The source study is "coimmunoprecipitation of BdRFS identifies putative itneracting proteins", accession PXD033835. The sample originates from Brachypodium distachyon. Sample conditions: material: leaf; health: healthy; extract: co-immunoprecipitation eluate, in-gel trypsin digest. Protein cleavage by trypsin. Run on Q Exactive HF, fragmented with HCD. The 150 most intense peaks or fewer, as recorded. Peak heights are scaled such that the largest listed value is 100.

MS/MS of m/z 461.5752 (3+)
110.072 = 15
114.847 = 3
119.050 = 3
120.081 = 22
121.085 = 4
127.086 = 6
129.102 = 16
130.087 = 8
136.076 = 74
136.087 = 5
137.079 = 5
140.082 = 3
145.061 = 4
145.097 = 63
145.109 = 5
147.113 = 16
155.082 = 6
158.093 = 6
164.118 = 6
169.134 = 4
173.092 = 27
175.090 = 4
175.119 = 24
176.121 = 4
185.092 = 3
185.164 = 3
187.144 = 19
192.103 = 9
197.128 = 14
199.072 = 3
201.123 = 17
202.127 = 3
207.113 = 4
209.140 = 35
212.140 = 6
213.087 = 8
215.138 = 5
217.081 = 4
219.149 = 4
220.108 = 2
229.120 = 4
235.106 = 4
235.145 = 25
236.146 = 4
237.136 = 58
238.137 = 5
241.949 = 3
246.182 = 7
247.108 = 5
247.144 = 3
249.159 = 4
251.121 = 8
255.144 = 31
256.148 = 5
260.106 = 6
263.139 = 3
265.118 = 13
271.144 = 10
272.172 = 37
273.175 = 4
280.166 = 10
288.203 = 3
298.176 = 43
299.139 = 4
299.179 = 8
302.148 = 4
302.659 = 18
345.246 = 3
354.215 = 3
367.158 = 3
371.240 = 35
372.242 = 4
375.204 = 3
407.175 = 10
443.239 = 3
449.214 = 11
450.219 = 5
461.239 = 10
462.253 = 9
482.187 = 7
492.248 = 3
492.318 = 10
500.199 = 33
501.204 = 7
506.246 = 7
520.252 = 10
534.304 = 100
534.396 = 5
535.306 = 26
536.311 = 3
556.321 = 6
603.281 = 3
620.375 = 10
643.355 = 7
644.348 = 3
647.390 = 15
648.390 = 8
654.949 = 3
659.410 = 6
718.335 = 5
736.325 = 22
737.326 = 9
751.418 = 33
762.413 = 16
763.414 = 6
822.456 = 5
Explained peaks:
ion	m/z
imm(H)	110.072
imm(Y)	136.076
imm(Y)+i	137.079
internal AT-28	145.097
internal AT-18	155.082
y1-17	158.093
internal VP-28	169.134
internal AT	173.092
y1	175.119
y1+i	176.121
internal PD-28	185.092
internal VP	197.128
internal TD-18	199.072
internal DI-28	201.123
internal DI-28+i	202.127
a2	209.140
internal PD	213.087
internal TD	217.081
internal DI	229.120
internal YV-28	235.145
internal YV-28+i	236.146
b2	237.136
b2+i	238.137
y2-17	255.144
y2-17+i	256.148
internal YV	263.139
y2	272.172
y2+i	273.175
b6-18^2	302.148
y3-17	354.215
y3	371.240
y3+i	372.242
b4	449.214
b4+i	450.219
internal PDATD	500.199
internal PDATD+i	501.204
b5	520.252
y4	534.304
y4+i	535.306
y4+2i	536.311
y5	647.390
y5+i	648.390
b7	736.325
b7+i	737.326
y6	762.413
y6+i	763.414
Sequence: HVPDATDIYVPR - confident
Chemical formula: C62H95N17O19
Calculated mass: 1381.6990 Da
Mass error: +3.4 ppm
Protein match: Amine oxidase domain-containing protein (BRADI_3g20677v3, A0A0Q3I6A4)
Location: 395-406